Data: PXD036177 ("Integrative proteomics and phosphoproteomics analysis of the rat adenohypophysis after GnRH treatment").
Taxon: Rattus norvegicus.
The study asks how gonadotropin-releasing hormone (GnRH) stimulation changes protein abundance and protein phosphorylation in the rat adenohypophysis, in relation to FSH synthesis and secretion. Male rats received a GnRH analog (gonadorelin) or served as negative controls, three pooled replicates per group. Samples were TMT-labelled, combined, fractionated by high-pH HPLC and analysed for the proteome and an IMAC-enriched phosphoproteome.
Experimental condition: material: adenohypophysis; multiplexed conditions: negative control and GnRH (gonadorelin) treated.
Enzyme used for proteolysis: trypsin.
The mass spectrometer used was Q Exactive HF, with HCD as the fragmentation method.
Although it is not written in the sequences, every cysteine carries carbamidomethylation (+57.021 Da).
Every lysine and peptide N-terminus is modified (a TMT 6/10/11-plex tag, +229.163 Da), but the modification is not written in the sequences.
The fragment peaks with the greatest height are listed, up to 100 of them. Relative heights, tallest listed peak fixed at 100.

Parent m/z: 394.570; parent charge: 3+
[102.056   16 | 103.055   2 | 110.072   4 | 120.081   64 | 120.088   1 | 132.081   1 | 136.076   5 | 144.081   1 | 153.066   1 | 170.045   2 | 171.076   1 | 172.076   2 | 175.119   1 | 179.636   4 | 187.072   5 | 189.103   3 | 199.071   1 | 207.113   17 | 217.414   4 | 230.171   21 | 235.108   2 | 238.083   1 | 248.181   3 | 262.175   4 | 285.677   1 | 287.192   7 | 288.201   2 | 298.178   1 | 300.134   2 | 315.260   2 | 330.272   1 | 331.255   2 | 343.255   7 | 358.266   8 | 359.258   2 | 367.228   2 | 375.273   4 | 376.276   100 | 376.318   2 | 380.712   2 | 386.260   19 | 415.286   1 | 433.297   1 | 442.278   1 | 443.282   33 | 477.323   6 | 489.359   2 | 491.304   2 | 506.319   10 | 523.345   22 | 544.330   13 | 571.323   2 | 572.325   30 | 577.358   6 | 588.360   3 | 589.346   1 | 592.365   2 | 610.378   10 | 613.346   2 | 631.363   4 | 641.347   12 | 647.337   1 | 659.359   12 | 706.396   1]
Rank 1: GVGESFK
Conf.: secure, 98%
Calculated mass: 1180.6858 Da | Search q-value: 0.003 | Protein's organism: Rattus norvegicus | Neutral mass: 1180.688 Da | Order not fixed by the main ion series: none
Interpreted peaks: {"y1": 376.276, "y2": 523.345, "y2^2+": 262.175, "y3": 610.378, "b1": 287.192, "b2": 386.260, "b3": 443.282, "b4": 572.325, "b5": 659.359, "y2-NH3": 506.319, "y3-H2O": 592.365, "b5-H2O": 641.347, "a2": 358.266, "a3": 415.286, "a4": 544.330, "a5": 631.363, "internal-GE": 187.072, "internal-SF-CO": 207.113, "internal-SF": 235.108, "imm(E)": 102.056, "imm(F)": 120.081, "tag ion": 230.171}